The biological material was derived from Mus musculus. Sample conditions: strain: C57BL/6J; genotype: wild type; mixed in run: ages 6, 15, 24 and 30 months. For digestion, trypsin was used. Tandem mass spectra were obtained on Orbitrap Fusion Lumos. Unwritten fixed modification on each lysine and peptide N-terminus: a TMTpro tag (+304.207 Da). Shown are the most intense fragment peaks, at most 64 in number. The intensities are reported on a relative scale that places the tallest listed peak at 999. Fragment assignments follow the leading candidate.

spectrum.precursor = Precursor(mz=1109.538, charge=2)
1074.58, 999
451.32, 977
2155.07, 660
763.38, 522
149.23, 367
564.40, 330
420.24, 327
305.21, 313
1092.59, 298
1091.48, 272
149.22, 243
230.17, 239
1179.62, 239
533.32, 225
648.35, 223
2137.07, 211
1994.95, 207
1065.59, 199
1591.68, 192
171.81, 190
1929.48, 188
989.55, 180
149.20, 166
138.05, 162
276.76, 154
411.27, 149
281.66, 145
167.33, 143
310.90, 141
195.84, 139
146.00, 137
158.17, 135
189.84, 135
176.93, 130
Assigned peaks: intact tag = 305.21, b1 = 420.24, y1 = 451.32, b2 = 533.32, y2 = 564.40, b3 = 648.35, b4 = 763.38, y7 = 1179.62
Candidate: DLDDM(ox)EDENEQLK
Est. probability: 0.99
Chemical formula: C79[13C]14H150N18[15N]4O37S
Cleavages seen: 7 of 12
Protein match: PRKC apoptosis WT1 regulator protein (Pawr, Q925B0)
Location: 306-318
Precursor neutral mass: 2217.061 Da